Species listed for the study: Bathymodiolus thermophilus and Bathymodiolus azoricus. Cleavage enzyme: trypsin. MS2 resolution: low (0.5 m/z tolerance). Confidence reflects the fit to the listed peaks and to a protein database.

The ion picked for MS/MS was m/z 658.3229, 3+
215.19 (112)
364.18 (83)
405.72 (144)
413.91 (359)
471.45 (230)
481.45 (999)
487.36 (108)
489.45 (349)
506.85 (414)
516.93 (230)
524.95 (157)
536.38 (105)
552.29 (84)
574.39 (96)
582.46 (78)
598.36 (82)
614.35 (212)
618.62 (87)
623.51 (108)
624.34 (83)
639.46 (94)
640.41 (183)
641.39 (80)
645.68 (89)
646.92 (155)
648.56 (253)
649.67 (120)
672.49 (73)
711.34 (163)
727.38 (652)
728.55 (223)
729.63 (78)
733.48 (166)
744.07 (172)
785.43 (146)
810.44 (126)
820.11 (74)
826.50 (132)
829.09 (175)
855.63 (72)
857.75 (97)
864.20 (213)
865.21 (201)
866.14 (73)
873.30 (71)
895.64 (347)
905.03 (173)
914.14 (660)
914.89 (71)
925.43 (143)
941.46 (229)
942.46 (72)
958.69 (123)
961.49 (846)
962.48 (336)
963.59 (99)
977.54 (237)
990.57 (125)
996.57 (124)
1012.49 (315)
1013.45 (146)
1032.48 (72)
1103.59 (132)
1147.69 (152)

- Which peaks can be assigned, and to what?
  364.18 b6 2+
413.91 b7 2+
471.45 b8 2+
481.45 y9 2+
487.36 y5
506.85 b9 2+
516.93 y10 2+
574.39 y11 2+
614.35 b5
727.38 b6
728.55 b6 isotope
733.48 y7
744.07 b13 2+
820.11 b15-H2O 2+
826.50 b7
829.09 b15 2+
857.75 b16 2+
905.03 b17-H2O 2+
914.14 b17 2+
941.46 b8
942.46 b8 isotope
961.49 y9
962.48 y9 isotope
1012.49 b9
1013.45 b9 isotope
1032.48 y10
1147.69 y11

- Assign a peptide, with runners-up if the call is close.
  1. HSM(ox)ELLVDAPMDMGLGIK | 0.99

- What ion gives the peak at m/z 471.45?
  m/z 471.45 is due to b8 2+, that is, the first 8 residues (HSMELLVD), charge 2+.

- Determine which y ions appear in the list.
  y5, y7, y9, y10 and y11.

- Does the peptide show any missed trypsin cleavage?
  No missed cleavages.

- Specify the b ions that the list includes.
  b5, b6, b7, b8, b9, b13, b15, b16 and b17.